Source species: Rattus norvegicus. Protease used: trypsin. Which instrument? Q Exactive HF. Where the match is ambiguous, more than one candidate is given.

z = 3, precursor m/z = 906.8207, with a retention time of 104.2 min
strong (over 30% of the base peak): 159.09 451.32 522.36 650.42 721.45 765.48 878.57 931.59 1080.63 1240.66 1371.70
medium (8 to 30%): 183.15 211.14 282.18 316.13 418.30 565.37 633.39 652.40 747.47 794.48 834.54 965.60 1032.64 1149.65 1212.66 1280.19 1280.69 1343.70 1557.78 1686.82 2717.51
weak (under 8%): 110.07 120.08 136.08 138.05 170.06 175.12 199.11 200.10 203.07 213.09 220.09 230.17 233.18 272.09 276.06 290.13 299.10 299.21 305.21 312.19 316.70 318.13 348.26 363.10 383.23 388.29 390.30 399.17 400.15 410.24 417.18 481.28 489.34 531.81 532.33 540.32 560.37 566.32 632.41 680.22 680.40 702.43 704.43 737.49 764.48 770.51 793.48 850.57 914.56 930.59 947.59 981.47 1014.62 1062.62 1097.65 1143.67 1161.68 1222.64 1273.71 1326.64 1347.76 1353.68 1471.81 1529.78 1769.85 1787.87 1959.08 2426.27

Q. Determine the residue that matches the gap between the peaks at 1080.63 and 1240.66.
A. That is a gap of 160.03, so it matches cysteine (C) with carbamidomethylation (residue mass 160.03).

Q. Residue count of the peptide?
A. Residue count: 18.

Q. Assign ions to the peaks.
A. 120.08: Imm-F | 159.09: Imm-W | 183.15: int PI-CO | 199.11: int TP | 200.10: int AQ | 203.07: int SD | 211.14: int PI | 276.06: int DC(cam) | 282.18: int PIA | 290.13: int MW-CO | 305.21: tag ion | 312.19: int TPI | 316.13: int WE | 318.13: int MW | 363.10: int SDC(cam) | 383.23: int TPIA | 390.30: a1 | 399.17: int WET-H2O | 410.24: int PIAQ | 417.18: int WET | 418.30: b1 | 451.32: y1 | 481.28: int PIAQA | 522.36: y2 | 565.37: b2 | 632.41: y3-H2O | 633.39: y3-NH3 | 650.42: y3 | 652.40: b3 | 704.43: y4-NH3 | 721.45: y4 | 737.49: a4 | 747.47: b4-H2O | 765.48: b4 | 834.54: y5 | 850.57: a5 | 878.57: b5 | 914.56: y6-NH3 | 931.59: y6 | 947.59: b6-H2O | 965.60: b6 | 1014.62: y7-H2O | 1032.64: y7 | 1062.62: b7-H2O | 1080.63: b7 | 1143.67: y8-H2O | 1161.68: y8 | 1212.66: a8 | 1222.64: b8-H2O | 1240.66: b8 | 1343.70: a9 | 1347.76: y9 | 1353.68: b9-H2O | 1371.70: b9 | 1529.78: a10 | 1557.78: b10 | 1686.82: b11 | 1769.85: b12-H2O | 1787.87: b12

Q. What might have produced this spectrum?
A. (tmtpro)-LFSLLSDC(cam)MWETPIAQAK(tmtpro) [very strong, 99%]